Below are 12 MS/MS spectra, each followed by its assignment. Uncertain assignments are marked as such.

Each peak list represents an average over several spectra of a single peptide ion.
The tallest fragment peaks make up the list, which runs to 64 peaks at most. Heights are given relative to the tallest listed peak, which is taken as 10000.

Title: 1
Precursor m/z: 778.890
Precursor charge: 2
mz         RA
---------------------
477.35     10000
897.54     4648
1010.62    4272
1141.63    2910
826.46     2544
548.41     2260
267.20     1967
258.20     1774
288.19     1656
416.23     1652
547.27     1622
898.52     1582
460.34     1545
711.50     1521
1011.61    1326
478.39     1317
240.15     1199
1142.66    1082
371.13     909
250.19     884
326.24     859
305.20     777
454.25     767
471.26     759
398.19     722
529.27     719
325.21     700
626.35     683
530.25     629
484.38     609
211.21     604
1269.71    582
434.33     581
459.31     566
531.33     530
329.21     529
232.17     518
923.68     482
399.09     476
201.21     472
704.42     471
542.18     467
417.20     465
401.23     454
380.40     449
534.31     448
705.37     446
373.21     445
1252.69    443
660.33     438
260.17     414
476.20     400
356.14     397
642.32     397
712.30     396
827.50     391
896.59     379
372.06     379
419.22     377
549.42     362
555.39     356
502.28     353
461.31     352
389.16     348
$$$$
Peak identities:
260.17,a3
288.19,b3
380.40,y3
398.19,b4-H2O
416.23,b4
417.20,b4 isotope
459.31,y4-H2O
460.34,y4-NH3
461.31,y4-NH3 isotope
477.35,y4
478.39,y4 isotope
529.27,b5-H2O
547.27,b5
548.41,y5
549.42,y5 isotope
642.32,b6-H2O
660.33,b6
711.50,y6
826.46,y7
827.50,y7 isotope
897.54,y8
898.52,y8 isotope
1010.62,y9
1011.61,y9 isotope
1141.63,y10
1142.66,y10 isotope
1252.69,y11-NH3
1269.71,y11
Call: SAEQMLADYAPL[Label:13C(6)]NK, 99%
Monoisotopic mass: 1555.7648 Da | Intensity explained: 67% | Order taken from the database: S1-E3, L12-K14

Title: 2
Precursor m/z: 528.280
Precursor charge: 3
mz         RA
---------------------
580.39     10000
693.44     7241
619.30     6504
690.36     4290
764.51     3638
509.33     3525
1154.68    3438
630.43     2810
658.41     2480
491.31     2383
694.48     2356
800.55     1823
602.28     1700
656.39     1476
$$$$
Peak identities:
491.31,y4-H2O
509.33,y4
580.39,y5
602.28,b11 2+
690.36,b6
693.44,y6
694.48,y6 isotope
764.51,y7
1154.68,y10
Call: TVPMFNEALAEL[Label:13C(6)]NK, 90%
Monoisotopic mass: 1581.8168 Da | Intensity explained: 72% | Order taken from the database: T1-M4, F5-N6, L12-K14

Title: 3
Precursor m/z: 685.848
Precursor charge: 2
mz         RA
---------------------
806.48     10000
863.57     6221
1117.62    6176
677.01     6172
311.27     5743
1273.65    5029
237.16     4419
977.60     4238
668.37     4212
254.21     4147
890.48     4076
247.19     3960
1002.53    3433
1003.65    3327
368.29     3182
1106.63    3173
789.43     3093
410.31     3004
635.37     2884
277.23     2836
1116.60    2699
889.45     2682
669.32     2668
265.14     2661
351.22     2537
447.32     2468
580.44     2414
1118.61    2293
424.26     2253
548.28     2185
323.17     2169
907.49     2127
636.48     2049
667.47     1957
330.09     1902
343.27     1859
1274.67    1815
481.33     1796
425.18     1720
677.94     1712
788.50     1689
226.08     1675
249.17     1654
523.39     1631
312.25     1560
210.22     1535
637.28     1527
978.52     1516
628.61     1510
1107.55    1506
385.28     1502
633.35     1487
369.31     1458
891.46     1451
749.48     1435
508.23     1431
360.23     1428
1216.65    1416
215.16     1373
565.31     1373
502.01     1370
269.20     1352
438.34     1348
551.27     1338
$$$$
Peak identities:
237.16,a2
247.19,b2-H2O
265.14,b2
508.23,b4
523.39,y5
548.28,b5-NH3
565.31,b5
580.44,y6
677.01,precursor-H2O 2+
788.50,y8-H2O
806.48,y8
863.57,y9
977.60,y10
978.52,y10 isotope
1106.63,y11
1107.55,y11 isotope
Call: YTENGPEGL[Label:13C(6)]VTGK, 99%
Monoisotopic mass: 1369.6821 Da | Intensity explained: 32% | Order taken from the database: Y1-T2, P6-E7, L9-K13

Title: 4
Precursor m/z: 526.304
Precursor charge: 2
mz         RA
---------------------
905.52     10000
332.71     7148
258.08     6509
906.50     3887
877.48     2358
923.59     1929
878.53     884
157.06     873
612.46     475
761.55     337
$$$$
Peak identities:
258.08,y2-NH3
332.71,b5 2+
612.46,y5-NH3
877.48,y7-H2O or a7
905.52,b7
906.50,b7 isotope
Call: RHEQLLQK, 90%
Monoisotopic mass: 1050.5934 Da | Intensity explained: 88% | Order taken from the database: R1-L5, L6-Q7

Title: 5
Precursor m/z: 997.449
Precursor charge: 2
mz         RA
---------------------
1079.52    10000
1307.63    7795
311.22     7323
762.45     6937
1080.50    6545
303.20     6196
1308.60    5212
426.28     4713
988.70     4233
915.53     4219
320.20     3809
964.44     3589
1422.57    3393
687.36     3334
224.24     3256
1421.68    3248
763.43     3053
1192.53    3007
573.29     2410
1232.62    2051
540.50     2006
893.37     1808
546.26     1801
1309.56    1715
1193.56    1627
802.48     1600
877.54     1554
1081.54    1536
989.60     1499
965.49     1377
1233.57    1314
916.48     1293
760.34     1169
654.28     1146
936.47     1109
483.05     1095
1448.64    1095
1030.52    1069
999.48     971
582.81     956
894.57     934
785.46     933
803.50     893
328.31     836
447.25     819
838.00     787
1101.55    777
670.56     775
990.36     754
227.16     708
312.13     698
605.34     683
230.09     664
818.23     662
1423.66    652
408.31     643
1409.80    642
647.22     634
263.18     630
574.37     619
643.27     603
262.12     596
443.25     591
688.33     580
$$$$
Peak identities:
303.20,b2-NH3
320.20,b2
483.05,b8 2+
540.50,b9 2+
546.26,b4
647.22,b5
762.45,b6
763.43,b6 isotope
838.00,y15 2+
893.37,b7
915.53,y8
916.48,y8 isotope
936.47,a8
964.44,b8
965.49,b8 isotope
988.70,precursor-H2O 2+
1030.52,y9
1079.52,b9
1080.50,b9 isotope
1101.55,y10
1232.62,y11
1233.57,y11 isotope
1409.80,b12-H2O
1448.64,y13
Call: YRPETDMADL[Label:13C(6)]DNFDSAK, 90%
Monoisotopic mass: 1992.8830 Da | Intensity explained: 48% | Order taken from the database: Y1-R2, P3-E4, L10-K17

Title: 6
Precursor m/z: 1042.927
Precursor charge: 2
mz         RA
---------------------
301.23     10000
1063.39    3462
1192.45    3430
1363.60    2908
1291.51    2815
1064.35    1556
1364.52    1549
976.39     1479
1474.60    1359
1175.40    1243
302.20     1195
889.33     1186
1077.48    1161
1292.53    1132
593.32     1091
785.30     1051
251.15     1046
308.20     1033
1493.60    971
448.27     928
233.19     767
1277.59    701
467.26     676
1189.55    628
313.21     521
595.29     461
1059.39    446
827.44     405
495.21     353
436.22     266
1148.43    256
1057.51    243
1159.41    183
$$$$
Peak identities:
233.19,b2-H2O
251.15,b2
301.23,y3
308.20,b3
593.32,b5
595.29,y10 2+
827.44,y7-H2O
889.33,y15 2+
1057.51,y9-NH3
1189.55,y10
1363.60,y12
1364.52,y12 isotope
1474.60,y13-H2O
Call: YSGWVESSDNDEHYDPGK, 90%
Monoisotopic mass: 2083.8395 Da | Intensity explained: 49% | Order taken from the database: Y1-S2, W4-V5, D9-D15, P16-K18

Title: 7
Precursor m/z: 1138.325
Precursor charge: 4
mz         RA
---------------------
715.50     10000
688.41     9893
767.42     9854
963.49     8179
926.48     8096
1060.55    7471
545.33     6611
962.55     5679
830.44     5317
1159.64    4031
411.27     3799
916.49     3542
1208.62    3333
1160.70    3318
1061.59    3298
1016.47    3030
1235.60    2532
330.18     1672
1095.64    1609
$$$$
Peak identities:
330.18,y6 2+
545.33,y5
688.41,b6
715.50,y7
767.42,b7-H2O
830.44,y8
916.49,b8
1060.55,y10
1061.59,y10 isotope
1159.64,y11
1160.70,y11 isotope
Call: YWGAPIPMVTLEDGTVMPTPDDQLPVILPEDVVMDGITSPIK, 60%

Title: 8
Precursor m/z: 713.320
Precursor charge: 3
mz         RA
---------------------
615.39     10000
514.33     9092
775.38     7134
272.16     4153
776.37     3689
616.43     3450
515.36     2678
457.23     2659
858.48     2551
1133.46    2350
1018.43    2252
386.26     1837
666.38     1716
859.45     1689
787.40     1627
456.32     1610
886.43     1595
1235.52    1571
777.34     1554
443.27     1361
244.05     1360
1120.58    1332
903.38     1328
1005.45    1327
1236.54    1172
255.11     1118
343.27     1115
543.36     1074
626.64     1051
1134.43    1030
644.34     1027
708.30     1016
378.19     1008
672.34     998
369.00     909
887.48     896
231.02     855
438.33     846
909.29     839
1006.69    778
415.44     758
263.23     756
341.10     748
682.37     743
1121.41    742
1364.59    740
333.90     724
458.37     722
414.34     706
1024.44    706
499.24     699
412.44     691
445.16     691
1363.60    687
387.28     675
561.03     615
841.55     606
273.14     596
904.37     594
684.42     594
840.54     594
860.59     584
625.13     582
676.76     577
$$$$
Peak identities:
255.11,y2-NH3
272.16,y2
343.27,b3
386.26,y3
387.28,y3 isotope
438.33,b4-H2O
456.32,b4
457.23,y4
458.37,y4 isotope
514.33,y5
543.36,b5
561.03,b10 2+
615.39,y6
616.43,y6 isotope
644.34,a6
672.34,b6
676.76,y12 2+
682.37,b12 2+
775.38,y7
776.37,y7 isotope
787.40,b7
840.54,b8-H2O
858.48,b8
859.45,b8 isotope
886.43,y8-NH3
887.48,y8-NH3 isotope
903.38,y8
904.37,y8 isotope
1005.45,b9
1018.43,y9
1120.58,b10
1121.41,b10 isotope
1133.46,y10
1134.43,y10 isotope
1235.52,b11
1236.54,b11 isotope
1363.60,b12
Call: VDKLSEDAFDDQC[Carbamidomethyl]TGANPR, 99%
Monoisotopic mass: 2136.9382 Da | Intensity explained: 75% | Order taken from the database: V1-K3, P18-R19

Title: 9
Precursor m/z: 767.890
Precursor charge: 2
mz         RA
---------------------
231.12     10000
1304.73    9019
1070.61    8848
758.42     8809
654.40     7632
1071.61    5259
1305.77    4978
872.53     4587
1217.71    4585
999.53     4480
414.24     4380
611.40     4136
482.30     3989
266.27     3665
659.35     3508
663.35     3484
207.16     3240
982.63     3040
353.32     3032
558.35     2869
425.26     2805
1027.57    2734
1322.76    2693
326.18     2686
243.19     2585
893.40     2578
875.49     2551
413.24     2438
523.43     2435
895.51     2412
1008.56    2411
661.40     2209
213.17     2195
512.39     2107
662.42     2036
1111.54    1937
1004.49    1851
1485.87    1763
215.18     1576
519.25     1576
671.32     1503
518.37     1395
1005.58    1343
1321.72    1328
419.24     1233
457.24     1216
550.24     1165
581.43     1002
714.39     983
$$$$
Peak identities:
213.17,b2-H2O
231.12,b2
266.27,y2
353.32,y3
482.30,y4
518.37,b5-H2O
519.25,b5-NH3
611.40,y5
758.42,y6
999.53,y8
1070.61,y9
1071.61,y9 isotope
1217.71,y10
1304.73,y11
1305.77,y11 isotope
Call: TESFAQLFEESL[Label:13C(6)]K, 99%
Monoisotopic mass: 1533.7658 Da | Intensity explained: 47% | Order taken from the database: T1-E2, Q6-L7, L12-K13

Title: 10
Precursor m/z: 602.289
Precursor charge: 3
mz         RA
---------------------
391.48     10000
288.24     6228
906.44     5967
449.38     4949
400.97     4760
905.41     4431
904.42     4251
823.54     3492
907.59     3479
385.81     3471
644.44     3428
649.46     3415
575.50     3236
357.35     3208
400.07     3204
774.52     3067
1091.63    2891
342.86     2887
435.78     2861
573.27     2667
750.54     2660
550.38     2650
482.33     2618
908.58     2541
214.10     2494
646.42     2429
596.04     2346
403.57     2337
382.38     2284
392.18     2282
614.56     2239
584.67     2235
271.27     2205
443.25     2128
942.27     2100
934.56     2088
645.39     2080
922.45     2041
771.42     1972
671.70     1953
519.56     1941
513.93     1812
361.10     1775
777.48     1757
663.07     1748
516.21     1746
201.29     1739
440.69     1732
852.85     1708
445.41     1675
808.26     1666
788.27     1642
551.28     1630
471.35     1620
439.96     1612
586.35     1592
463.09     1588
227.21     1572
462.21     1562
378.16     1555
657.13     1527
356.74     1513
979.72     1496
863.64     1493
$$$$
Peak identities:
271.27,y2-NH3
288.24,y2
550.38,y4
649.46,y5
750.54,y6
852.85,y15 2+
863.64,y7
934.56,y8
942.27,b9
Call: TM[Oxidation]N[Deamidated]TPHGDAITVFDLR, 98%
Monoisotopic mass: 1803.8461 Da | Intensity explained: 15% | Order taken from the database: M2-D8, F13-D14, L15-R16

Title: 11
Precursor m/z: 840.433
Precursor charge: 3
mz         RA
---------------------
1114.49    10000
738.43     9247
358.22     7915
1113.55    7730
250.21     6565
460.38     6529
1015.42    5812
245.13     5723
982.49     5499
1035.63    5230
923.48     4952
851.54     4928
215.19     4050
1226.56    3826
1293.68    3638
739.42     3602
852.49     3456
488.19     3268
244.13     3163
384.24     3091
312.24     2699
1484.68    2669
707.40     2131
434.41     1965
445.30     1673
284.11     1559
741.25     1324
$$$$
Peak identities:
244.13,y2
312.24,y5 2+
384.24,b5
434.41,b10-H2O 2+
460.38,y4
738.43,y6
739.42,y6 isotope
851.54,y7
852.49,y7 isotope
1035.63,y9
1113.55,b12
1226.56,b13
1293.68,y11
1484.68,b15
Call: TPGGAPSTSEEVLEELALDYPL[Label:13C(6)]PK, 90%
Monoisotopic mass: 2518.2786 Da | Intensity explained: 51% | Order taken from the database: T1-A5, P6-V12, L16-A17, P21-L22, P23-K24

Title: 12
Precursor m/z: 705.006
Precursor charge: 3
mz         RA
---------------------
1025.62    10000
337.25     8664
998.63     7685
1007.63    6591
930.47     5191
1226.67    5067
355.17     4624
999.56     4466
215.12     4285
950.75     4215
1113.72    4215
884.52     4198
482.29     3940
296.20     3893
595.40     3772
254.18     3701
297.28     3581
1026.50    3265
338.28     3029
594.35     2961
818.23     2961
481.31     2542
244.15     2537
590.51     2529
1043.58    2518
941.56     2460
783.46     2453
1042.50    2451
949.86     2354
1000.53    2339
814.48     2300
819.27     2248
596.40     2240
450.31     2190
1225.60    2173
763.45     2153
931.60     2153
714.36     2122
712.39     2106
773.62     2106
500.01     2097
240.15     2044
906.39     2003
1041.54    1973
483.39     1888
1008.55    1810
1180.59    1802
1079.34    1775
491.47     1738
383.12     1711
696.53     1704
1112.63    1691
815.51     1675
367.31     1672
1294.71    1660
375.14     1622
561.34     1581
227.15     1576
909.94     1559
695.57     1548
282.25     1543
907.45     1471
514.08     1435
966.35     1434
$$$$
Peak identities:
215.12,b2
594.35,y5-NH3
712.39,y6
783.46,y7
884.52,y15 2+
930.47,y8
931.60,y8 isotope
949.86,y16 2+
1007.63,y17 2+
1043.58,y9
1180.59,y10
1294.71,y11
Call: VDMDQVMNHLFATTDL[Label:13C(6)]EK, 99%
Monoisotopic mass: 2111.9963 Da | Intensity explained: 21% | Order taken from the database: D4-M7, T13-K18

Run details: This sample is of Escherichia coli origin. The data were collected using HCD fragmentation. The fragment scans are low resolution (about ±0.5 m/z).